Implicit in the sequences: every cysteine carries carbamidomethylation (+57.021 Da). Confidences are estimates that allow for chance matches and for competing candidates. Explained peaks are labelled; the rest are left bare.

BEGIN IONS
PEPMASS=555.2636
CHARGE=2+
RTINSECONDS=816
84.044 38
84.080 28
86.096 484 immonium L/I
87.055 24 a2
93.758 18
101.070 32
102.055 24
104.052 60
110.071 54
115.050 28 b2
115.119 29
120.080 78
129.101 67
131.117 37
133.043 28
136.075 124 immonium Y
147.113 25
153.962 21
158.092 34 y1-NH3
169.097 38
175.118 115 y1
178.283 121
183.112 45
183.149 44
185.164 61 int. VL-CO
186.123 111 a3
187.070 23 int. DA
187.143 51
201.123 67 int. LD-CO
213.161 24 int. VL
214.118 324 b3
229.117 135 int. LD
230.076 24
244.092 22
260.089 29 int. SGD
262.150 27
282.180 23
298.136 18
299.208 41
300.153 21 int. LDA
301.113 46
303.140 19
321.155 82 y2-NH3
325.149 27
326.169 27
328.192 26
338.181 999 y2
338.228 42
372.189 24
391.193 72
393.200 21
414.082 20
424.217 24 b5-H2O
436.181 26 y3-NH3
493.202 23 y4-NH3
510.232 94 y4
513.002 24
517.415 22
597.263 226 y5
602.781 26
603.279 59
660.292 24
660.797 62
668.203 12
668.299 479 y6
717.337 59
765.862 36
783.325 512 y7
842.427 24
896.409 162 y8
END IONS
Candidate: GGVLDASGDYR
Probability correct: 0.99
Modifications: none
Formula: C46H72N14O18
Mass error: -2.0 ppm
Share of listed intensity explained: 72%
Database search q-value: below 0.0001
Organism: Homo sapiens
Specificity: one end was not made by the enzyme
Order taken from the database: G8-D9

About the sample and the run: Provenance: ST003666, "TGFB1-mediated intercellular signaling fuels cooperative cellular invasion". The material is from Homo sapiens. Sample details: material: conditioned medium; strain: leader subpopulation. Proteolysis was carried out with trypsin. Mass spectrometer: Thermo Orbitrap Fusion Lumos Tribrid. Fragmentation method: HCD.